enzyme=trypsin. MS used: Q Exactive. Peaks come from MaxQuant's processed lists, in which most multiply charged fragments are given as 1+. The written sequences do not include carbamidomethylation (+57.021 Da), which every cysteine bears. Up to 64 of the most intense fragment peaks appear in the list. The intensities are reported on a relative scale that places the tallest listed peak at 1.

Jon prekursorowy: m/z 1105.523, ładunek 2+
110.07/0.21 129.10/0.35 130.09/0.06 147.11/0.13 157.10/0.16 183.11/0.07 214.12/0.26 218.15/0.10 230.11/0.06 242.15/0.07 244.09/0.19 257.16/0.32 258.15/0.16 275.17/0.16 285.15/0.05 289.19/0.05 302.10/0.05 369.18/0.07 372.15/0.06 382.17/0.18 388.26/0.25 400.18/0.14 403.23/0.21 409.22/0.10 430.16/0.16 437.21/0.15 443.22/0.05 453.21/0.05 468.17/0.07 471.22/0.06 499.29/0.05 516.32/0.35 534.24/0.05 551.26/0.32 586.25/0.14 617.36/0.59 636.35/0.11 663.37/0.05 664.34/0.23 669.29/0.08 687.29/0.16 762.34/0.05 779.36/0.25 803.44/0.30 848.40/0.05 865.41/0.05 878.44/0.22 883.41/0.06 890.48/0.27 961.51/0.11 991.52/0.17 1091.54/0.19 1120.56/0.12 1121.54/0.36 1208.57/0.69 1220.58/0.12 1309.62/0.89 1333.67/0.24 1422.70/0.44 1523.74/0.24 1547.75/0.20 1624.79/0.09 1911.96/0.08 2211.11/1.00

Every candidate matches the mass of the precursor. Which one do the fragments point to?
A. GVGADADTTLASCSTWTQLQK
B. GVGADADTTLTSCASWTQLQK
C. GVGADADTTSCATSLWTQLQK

Choice B, GVGADADTTLTSCASWTQLQK. The counts of b and y ions that match are 18 for A, 21 for B and 16 for C.

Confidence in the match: very strong, 99%
Explained peaks: y1 147.11, y2 275.17, y3 388.26, y4 516.32, y5 617.36, y6 803.44, y7 890.48, y8 961.51, y9 1121.54, y10 1208.57, y11 1309.62, y12 1422.70, y13 1523.74, y14 1624.79, b2 157.10, b3 214.12, b4 285.15, b5 400.18, b6 471.22, b7 586.25, b8 687.29, y1-NH3 130.09, y2-H2O 257.16, y2-NH3 258.15, y4-NH3 499.29, b5-H2O 382.17, b6-H2O 453.21, b8-H2O 669.29, b10-H2O 883.41, a2 129.10, a6 443.22, int TQ 230.11, int QL 242.15, int GAD 244.09, int DAD 302.10